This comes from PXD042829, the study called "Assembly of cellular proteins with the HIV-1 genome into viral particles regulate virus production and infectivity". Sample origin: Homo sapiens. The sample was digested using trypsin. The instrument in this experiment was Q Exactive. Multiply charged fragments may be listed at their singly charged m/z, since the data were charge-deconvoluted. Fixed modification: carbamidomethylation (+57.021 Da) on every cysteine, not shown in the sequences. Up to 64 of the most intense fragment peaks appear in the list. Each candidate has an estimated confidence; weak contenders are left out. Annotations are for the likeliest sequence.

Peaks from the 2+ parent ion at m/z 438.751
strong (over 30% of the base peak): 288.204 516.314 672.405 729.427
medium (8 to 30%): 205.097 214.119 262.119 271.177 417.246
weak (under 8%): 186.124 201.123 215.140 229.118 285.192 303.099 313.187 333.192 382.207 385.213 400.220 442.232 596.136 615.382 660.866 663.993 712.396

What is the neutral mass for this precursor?
875.487 Da [(m/z − 1.00728) × 2].

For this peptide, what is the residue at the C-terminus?
R (arginine).

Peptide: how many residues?
8 residues.

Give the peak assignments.
288.20 y_2 +LR
417.25 y_3 +E
516.31 y_4 +V
615.38 y_5 +V
672.41 y_6 +G
729.43 y_7 +G
205.10 b_2 +FG
262.12 b_3 +G
271.18 y_2-NH3
400.22 y_3-NH3
712.40 y_7-NH3
201.12 VE-CO internal
214.12 GGV internal
229.12 VE internal
313.19 GGVV internal

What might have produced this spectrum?
FGGVVELR
How sure: firm

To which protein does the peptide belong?
Ribose-5-phosphate isomerase (RPIA, P49247), residues 233 to 240.

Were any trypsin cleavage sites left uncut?
Zero missed sites.